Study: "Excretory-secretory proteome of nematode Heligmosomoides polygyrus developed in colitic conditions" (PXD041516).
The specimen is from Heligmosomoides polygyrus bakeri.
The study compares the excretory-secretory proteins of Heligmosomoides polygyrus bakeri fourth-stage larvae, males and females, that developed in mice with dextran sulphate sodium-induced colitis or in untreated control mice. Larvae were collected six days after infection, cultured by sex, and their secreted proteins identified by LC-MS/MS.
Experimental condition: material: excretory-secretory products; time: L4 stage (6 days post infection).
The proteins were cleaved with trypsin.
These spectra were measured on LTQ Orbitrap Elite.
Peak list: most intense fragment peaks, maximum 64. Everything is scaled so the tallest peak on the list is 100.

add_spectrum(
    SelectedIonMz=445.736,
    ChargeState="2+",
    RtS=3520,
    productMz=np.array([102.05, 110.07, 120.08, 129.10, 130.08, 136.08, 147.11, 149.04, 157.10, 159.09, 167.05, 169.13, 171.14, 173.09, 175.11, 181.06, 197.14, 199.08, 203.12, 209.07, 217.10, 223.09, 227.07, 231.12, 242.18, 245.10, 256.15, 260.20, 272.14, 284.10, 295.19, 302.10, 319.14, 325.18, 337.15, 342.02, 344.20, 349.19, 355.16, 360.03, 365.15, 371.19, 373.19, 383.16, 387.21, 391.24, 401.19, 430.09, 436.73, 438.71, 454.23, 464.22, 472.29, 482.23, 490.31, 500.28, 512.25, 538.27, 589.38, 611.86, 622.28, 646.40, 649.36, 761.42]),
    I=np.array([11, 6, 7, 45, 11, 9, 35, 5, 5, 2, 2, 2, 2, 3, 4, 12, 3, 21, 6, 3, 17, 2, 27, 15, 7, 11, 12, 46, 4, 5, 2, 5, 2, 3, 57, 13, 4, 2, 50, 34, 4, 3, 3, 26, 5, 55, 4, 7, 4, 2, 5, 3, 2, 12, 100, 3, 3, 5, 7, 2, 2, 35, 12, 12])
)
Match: EDGVVMLK
Certainty: 0.99
Modified residues: none; Theoretical neutral mass: 889.4579 Da; Matched intensity: 50%; Bond coverage: 7 of 7; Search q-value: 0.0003; Protein match: protein disulfide-isomerase (HPBE_LOCUS6202, A0A183FHF8); Position in protein: 236-243; Precursor neutral mass: 889.457 Da
Labelled peaks:
147.11 → y1
260.20 → y2
391.24 → y3
490.31 → y4
589.38 → y5
295.19 → y5++
646.40 → y6
761.42 → y7
302.10 → b3
472.29 → y4-H2O
227.07 → b2-H2O
383.16 → b4-H2O
482.23 → b5-H2O
102.05 → a1
436.73 → prec-H2O++
157.10 → GV internal
231.12 → VM internal
344.20 → VML internal
371.19 → DGVV internal
387.21 → GVVM internal